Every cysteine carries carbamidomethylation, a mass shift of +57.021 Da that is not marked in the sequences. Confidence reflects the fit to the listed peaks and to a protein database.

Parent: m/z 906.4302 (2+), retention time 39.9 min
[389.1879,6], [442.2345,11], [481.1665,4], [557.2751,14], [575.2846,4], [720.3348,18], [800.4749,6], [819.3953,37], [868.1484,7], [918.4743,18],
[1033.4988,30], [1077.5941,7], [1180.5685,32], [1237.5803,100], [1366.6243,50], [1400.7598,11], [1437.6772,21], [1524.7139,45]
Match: SSLSAEGFDVVYDIN[Ammonia-loss]GR, leaning
Neutral mass: 1810.846 Da
What each peak is:
y4 442.23
y5 557.28
y6 720.33
y7 819.40
y8 918.47
y9 1033.50
y10 1180.57
y11 1237.58
y12 1366.62
y13 1437.68
y14 1524.71

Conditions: Sample from Arabidopsis thaliana. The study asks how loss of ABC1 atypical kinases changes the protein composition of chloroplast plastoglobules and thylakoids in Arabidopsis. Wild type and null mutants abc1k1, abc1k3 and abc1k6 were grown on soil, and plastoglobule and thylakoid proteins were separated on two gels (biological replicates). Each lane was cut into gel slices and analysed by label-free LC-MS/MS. The sample: strain: Col-0; time: 2.5 weeks growth; medium: soil, 16 hour photoperiod. The digestion used trypsin. The experiment used Q Exactive as its mass spectrometer.